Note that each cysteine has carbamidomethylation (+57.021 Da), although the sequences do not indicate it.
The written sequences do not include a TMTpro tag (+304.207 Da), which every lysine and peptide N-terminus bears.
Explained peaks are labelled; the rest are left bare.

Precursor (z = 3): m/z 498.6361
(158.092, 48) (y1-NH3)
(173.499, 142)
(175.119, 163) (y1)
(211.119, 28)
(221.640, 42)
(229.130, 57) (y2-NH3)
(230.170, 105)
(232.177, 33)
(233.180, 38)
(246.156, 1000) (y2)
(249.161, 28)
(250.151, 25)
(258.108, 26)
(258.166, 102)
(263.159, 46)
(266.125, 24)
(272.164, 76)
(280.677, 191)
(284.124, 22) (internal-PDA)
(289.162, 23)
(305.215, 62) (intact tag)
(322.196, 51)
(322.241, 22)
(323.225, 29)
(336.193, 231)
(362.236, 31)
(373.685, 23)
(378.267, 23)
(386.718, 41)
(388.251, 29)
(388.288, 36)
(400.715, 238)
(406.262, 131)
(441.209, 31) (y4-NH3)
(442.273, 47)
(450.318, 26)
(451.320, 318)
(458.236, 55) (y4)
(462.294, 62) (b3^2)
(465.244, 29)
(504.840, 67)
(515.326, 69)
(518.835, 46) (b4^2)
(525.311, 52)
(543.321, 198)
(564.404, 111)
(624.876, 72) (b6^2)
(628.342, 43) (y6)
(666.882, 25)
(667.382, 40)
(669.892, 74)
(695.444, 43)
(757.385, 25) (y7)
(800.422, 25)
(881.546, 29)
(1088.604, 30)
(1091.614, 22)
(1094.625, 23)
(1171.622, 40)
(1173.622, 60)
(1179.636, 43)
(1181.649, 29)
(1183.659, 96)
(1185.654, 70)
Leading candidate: KEGIPDAR
Certainty: 0.99
Elemental formula: C53[13C]14H114N14[15N]4O19
Monoisotopic mass: 1492.8859 Da
Error: +0.4 ppm
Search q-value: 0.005
Organism: Rattus norvegicus
Observed mass: 1492.886 Da
Order not shown by the fragments: P5-D6

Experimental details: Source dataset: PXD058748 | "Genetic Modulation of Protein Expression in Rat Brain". The sample was taken from Rattus norvegicus. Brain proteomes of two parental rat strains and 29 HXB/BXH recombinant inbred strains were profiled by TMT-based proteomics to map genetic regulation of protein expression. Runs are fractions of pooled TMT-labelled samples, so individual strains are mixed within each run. Conditions of this sample: material: whole brain. The protein sample was treated with trypsin for digestion. For these measurements the instrument was Orbitrap Fusion and fragmentation was done by HCD.